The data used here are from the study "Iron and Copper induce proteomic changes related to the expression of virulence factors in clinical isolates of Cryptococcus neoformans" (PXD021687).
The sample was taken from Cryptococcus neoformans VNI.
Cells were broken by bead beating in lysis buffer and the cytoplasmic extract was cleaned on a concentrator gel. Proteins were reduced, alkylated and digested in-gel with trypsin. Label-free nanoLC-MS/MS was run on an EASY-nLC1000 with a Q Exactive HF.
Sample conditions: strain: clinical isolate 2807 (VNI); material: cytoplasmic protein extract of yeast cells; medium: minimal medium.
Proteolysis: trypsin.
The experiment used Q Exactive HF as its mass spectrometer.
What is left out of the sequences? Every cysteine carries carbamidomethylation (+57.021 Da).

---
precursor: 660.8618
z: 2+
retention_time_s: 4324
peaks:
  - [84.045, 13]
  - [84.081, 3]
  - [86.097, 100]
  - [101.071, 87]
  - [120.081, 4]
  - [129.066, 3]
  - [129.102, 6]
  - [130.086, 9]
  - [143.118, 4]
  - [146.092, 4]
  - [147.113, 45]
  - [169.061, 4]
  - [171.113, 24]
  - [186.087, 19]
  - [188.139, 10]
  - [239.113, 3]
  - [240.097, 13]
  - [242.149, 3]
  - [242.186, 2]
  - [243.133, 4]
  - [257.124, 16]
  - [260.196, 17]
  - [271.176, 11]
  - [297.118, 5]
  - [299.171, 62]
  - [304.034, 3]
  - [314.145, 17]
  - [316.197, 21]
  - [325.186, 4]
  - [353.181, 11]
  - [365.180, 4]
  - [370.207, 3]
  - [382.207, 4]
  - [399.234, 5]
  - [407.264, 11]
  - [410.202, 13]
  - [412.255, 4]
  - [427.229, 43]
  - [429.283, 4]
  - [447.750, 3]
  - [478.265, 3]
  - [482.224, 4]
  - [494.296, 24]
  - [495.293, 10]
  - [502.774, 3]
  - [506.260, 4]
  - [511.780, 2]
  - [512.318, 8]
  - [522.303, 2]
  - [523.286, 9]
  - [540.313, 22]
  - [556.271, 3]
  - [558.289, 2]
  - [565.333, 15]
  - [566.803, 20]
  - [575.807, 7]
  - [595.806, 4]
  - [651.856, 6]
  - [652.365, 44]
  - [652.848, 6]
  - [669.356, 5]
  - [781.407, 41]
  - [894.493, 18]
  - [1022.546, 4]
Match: LGQQLESASFIK [99%]
Calculated mass: 1319.7085 Da; Precursor mass error: +0.4 ppm; Bonds covered: 10 of 11; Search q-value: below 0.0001; Observed mass: 1319.709 Da; Order not fixed by the main ion series: L1-G2
Peak assignments: 84.045 = imm(E-H2O), 84.081 = imm(K-NH3), 86.097 = imm(L/I), 101.071 = imm(Q), 120.081 = imm(F), 129.102 = y1-H2O, 130.086 = y1-NH3, 143.118 = a2, 147.113 = y1, 171.113 = b2, 186.087 = int(GQ), 242.149 = int(QL), 242.186 = y2-H2O, 243.133 = int(LE), 257.124 = int(QQ), 260.196 = y2, 271.176 = a3, 299.171 = b3, 314.145 = int(GQQ), 370.207 = int(QQL), 399.234 = a4, 407.264 = y3, 410.202 = b4-NH3, 427.229 = b4, 447.750 = y8^2, 494.296 = y4, 502.774 = y9-H2O^2, 511.780 = y9^2, 512.318 = a5, 522.303 = b5-H2O, 523.286 = b5-NH3, 540.313 = b5, 565.333 = y5, 566.803 = y10-H2O^2, 575.807 = y10^2, 595.806 = y11-NH3^2, 651.856 = prec-H2O^2, 652.365 = y6, 669.356 = b6, 781.407 = y7, 894.493 = y8, 1022.546 = y9